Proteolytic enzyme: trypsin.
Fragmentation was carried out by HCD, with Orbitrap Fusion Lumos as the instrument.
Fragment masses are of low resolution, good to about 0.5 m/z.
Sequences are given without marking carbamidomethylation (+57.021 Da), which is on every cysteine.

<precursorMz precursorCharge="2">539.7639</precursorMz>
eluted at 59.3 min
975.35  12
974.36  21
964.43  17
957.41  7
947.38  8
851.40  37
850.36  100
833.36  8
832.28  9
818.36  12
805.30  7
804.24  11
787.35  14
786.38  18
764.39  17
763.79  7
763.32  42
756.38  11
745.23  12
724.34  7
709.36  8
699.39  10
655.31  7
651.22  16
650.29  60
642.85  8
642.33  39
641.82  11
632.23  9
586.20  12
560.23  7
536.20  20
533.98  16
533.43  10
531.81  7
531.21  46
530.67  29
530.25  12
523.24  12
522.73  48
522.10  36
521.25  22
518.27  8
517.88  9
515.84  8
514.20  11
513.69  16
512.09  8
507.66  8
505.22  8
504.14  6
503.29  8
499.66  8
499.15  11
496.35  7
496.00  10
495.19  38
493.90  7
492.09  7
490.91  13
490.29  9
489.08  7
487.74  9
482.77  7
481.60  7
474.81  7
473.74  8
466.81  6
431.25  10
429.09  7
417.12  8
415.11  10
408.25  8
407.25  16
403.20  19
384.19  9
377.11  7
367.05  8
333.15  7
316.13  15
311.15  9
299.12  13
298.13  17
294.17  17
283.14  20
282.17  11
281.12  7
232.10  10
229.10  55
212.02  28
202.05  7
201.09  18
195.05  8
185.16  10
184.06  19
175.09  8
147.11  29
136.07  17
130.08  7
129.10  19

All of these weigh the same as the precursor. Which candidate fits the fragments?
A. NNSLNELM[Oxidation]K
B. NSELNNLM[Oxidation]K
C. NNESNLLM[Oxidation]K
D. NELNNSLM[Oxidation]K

The answer is NNSLNELM[Oxidation]K, option A.

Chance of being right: 99%
Fragment matches: 147.11: y1; 294.17: y2; 407.25: y3; 536.20: y4; 650.29: y5; 763.32: y6; 850.36: y7; 964.43: y8; 482.77: y8(2+); 229.10: b2; 316.13: b3; 429.09: b4; 129.10: y1-H2O; 518.27: y4-H2O; 632.23: y5-H2O; 947.38: y8-NH3; 212.02: b2-NH3; 298.13: b3-H2O; 655.31: b6-NH3; 201.09: a2; 531.21: prec-H2O(2+); 651.22: y5 isotope; 851.40: y7 isotope